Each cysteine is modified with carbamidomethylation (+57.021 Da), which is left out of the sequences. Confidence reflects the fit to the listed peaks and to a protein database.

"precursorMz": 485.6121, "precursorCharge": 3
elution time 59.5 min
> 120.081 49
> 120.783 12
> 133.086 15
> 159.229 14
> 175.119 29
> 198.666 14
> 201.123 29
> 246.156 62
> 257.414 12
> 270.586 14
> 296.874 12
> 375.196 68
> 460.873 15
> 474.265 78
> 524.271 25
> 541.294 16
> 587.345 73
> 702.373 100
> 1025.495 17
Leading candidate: QLVEALVDLVEAR (confidence 0.99)
PTMs: none; Calculated monoisotopic mass: 1453.8140 Da; Mass error: +0.3 ppm; Bonds covered: 7 of 12; Protein: Pyrophosphate--fructose 6-phosphate 1-phosphotransferase (TGGT1_226960, A0A125YKV5); Protein's organism: Toxoplasma gondii; Measured neutral mass: 1453.814 Da; Residues the ladder does not order: Q1-A5, L6-V7
Fragment assignments:
> 120.081 49 unassigned
> 120.783 12 unassigned
> 133.086 15 unassigned
> 159.229 14 unassigned
> 175.119 29 y1
> 198.666 14 unassigned
> 201.123 29 unassigned
> 246.156 62 y2
> 257.414 12 unassigned
> 270.586 14 unassigned
> 296.874 12 unassigned
> 375.196 68 y3
> 460.873 15 unassigned
> 474.265 78 y4
> 524.271 25 b5-NH3
> 541.294 16 b5
> 587.345 73 y5
> 702.373 100 y6
> 1025.495 17 unassigned

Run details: Sample: Toxoplasma gondii GT1. The protease used was trypsin. The mass spectrometer used for acquisition was Q Exactive Plus.